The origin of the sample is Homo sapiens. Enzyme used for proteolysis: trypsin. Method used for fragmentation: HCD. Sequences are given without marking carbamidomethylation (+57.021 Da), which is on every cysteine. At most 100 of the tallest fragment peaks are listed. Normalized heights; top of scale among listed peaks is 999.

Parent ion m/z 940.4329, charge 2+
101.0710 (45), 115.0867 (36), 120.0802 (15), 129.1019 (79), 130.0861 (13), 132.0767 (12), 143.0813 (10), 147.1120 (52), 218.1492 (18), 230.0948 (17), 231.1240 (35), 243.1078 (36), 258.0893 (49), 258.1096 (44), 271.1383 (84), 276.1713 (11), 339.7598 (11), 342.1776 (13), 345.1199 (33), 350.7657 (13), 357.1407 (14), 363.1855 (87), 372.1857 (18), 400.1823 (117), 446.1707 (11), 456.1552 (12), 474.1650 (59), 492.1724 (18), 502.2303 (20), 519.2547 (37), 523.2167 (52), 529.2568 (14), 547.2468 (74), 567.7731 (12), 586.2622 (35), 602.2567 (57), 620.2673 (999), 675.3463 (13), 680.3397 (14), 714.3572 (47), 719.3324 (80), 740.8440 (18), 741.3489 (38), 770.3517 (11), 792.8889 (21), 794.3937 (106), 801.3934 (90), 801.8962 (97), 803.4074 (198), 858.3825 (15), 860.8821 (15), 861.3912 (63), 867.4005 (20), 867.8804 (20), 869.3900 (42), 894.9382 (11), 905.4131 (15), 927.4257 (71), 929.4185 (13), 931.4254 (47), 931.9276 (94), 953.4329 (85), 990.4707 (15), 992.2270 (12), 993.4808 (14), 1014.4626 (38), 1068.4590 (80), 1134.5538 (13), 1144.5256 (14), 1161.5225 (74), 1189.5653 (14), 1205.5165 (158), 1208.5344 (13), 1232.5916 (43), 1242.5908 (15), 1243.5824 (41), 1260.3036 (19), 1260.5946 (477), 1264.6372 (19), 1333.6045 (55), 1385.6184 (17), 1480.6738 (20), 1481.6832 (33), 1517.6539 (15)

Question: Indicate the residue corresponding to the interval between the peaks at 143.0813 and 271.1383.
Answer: The step is 128.0570; glutamine (Q) has residue mass 128.0586 and matches it.

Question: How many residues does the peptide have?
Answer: 16 residues in total.

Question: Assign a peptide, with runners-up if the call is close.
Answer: AAQEFKHDSFVPCSEK
Posterior probability: 99%

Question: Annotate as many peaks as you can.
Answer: immonium Q (101.0710), a2 (115.0867), immonium F (120.0802), y1-H2O (129.1019), y1-NH3 (130.0861), b2 (143.0813), y1 (147.1120), internal PC-CO (230.0948), internal PC (258.0893), b3 (271.1383), internal FK (276.1713), internal PCS (345.1199), y3 (363.1855), a4 (372.1857), b4 (400.1823), internal PCSE (474.1650), a5 (519.2547), y4 (523.2167), b5 (547.2468), y5-H2O (602.2567), y5 (620.2673), b6 (675.3463), y6 (719.3324), y12++ (740.8440), b7-H2O (794.3937), b15-H2O++ (858.3825), y14-NH3++ (860.8821), y14++ (869.3900), b8 (927.4257), p-H2O++ (931.4254), p-NH3++ (931.9276), y8 (953.4329), b9 (1014.4626), y9 (1068.4590), b10 (1161.5225), y10 (1205.5165), a11 (1232.5916), b11-H2O (1242.5908), b11 (1260.5946), y11 (1333.6045), y12 (1480.6738), y12 iso1 (1481.6832)

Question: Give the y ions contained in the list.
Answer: y1, y3, y4, y5, y6, y8, y9, y10, y11, y12 and y14.

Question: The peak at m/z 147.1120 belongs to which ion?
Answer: m/z 147.1120, ion y1, the last residue (K), charge 1+.

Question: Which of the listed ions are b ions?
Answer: b2, b3, b4, b5, b6, b8, b9, b10 and b11.